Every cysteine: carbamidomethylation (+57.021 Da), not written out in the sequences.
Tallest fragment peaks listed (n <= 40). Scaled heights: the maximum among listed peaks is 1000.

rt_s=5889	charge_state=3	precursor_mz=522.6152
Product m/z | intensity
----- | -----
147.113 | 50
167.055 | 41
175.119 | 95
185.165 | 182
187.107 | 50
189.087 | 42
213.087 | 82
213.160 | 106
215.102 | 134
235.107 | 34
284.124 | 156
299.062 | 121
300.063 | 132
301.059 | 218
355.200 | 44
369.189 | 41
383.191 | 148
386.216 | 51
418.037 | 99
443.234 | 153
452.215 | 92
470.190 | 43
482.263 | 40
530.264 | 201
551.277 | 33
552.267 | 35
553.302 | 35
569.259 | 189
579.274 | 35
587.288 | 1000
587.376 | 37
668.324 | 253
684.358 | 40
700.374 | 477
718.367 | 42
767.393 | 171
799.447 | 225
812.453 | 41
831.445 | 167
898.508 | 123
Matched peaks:
- 175.119: y_1+
- 185.165: int VI-CO
- 187.107: a_2+
- 213.087: int PD
- 213.160: int VI
- 215.102: b_2+
- 284.124: int DAP
- 355.200: a_4+
- 369.189: y_3-NH3+
- 383.191: b_4+
- 386.216: y_3+
- 443.234: y_4+
- 482.263: int PDAVV
- 530.264: y_5+
- 569.259: b_6+
- 587.288: y_6+
- 668.324: b_7+
- 700.374: y_7+
- 767.393: b_8+
- 799.447: y_8+
- 898.508: y_9+
Peptide candidates: {"VDAPDAVVVIGSGPNR": "firm"}
Modifications: none
Molecular formula: C67H112N20O23
Theoretical neutral mass: 1564.8209 Da
Protein match: Carbamoyl-phosphate synthase (carB, Q6MPJ5)
Residues: 544-559
Protein's organism: Bdellovibrio bacteriovorus
Residues the ladder does not order: V1-D2, A3-P4, D5-A6, P14-N15

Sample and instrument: The sample: organism: Bdellovibrio bacteriovorus; material: cells; extract: whole cell extract; method: Q Exactive, HCD, 120 min gradient. The peptides result from digestion with trypsin. Fragmentation technique: HCD.